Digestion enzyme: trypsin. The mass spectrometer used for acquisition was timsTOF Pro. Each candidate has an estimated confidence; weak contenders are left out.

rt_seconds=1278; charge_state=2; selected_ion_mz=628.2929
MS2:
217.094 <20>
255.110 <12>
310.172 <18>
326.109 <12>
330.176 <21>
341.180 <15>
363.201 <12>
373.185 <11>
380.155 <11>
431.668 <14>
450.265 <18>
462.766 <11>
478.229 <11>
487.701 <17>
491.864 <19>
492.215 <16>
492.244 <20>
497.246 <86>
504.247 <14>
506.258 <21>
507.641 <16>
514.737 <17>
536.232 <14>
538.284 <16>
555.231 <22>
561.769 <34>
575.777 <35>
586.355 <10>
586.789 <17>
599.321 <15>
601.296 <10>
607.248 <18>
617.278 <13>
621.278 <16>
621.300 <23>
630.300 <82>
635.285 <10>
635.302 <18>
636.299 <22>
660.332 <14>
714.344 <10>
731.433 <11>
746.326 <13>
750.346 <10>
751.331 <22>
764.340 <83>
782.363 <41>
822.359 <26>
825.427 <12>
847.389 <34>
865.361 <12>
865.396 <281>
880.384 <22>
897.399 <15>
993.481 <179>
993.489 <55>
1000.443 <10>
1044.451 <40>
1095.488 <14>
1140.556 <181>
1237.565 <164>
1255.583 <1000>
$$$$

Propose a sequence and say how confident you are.
DFKTEEETTR [99%]

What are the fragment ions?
{"y4": 506.258, "y5": 635.302, "y6": 764.340, "y7": 865.396, "y8": 993.481, "y8^2": 497.246, "y9": 1140.556, "b4": 492.244, "b5": 621.278, "y5-H2O": 617.278, "y6-H2O": 746.326, "y7-H2O": 847.389, "y9-H2O^2": 561.769, "b3-H2O": 373.185, "a3": 363.201, "p": 1255.583}